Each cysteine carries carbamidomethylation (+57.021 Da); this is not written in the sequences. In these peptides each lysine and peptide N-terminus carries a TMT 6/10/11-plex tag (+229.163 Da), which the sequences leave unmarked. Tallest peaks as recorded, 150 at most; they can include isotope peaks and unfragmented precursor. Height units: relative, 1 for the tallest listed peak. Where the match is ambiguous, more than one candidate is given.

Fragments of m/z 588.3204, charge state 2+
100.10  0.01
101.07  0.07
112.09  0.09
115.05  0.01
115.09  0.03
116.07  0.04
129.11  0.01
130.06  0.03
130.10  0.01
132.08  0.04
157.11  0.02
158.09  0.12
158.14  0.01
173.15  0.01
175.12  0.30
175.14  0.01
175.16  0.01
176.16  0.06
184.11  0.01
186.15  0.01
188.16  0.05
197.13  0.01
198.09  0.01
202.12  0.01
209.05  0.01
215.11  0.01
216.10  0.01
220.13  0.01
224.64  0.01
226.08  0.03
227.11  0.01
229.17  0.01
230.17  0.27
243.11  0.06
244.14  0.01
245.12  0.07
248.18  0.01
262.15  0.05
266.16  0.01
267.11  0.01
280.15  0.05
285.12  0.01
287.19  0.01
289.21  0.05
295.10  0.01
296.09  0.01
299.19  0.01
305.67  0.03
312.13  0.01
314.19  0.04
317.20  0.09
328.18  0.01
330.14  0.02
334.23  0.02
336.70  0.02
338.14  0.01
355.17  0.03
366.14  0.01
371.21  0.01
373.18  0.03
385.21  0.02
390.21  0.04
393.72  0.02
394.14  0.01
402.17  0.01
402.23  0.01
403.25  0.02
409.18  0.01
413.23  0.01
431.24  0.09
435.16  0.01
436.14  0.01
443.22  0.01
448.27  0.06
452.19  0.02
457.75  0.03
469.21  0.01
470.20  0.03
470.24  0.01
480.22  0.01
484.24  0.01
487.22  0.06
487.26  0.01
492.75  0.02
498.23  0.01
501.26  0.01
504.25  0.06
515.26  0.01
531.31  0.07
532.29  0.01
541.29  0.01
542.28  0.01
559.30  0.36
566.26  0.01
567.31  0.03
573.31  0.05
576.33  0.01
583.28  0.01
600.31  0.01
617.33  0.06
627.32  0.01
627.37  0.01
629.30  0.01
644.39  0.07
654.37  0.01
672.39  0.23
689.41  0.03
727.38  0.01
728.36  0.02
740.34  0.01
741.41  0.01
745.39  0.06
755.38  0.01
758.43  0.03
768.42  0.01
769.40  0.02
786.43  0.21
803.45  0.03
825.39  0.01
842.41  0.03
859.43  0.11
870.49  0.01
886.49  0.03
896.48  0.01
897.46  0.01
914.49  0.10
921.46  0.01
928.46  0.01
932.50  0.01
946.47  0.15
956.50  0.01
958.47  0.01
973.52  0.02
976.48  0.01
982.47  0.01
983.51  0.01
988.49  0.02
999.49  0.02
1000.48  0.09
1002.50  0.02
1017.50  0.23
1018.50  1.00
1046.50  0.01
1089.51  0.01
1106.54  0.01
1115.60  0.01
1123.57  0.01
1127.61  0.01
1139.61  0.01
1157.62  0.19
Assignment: SNQLNQSR (prob. 0.99)
Mods: only the fixed ones | Monoisotopic mass: 1174.6257 Da | Intensity explained: 50% | Backbone bonds with an ion: 7 of 7 | Source protein: V-type proton ATPase subunit E (NEMVEDRAFT_v1g237075, A7SAS6) | Protein positions: 73-80 | Measured neutral mass: 1174.626 Da
Annotation:
101.07,immonium Q
112.09,immonium R-NH3
129.11,immonium R
157.11,y1-H2O+
158.09,y1-NH3+
175.12,y1+
198.09,internal QS-H2O
215.11,internal NQ-CO
216.10,internal QS
230.17,intact tag
243.11,internal NQ
244.14,y2-H2O+
245.12,y2-NH3+
262.15,y2+
289.21,a1+
312.13,internal NQS-H2O
317.20,b1+
330.14,internal NQS
373.18,y3-NH3+
390.21,y3+
403.25,a2+
413.23,b2-H2O+
431.24,b2+
443.22,internal LNQS
470.24,internal NQLN
487.22,y4-NH3+
504.25,y4+
531.31,a3+
541.29,b3-H2O+
542.28,b3-NH3+
559.30,b3+
600.31,y5-NH3+
617.33,y5+
644.39,a4+
654.37,b4-H2O+
672.39,b4+
727.38,y6-H2O+
728.36,y6-NH3+
745.39,y6+
758.43,a5+
768.42,b5-H2O+
769.40,b5-NH3+
786.43,b5+
842.41,y7-NH3+
859.43,y7+
886.49,a6+
896.48,b6-H2O+
897.46,b6-NH3+
914.49,b6+
983.51,b7-H2O+

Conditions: Sample: Nematostella vectensis. The sample: material: decellularized mesoglea (extracellular matrix). Cleavage enzyme: trypsin. The data come from Q Exactive.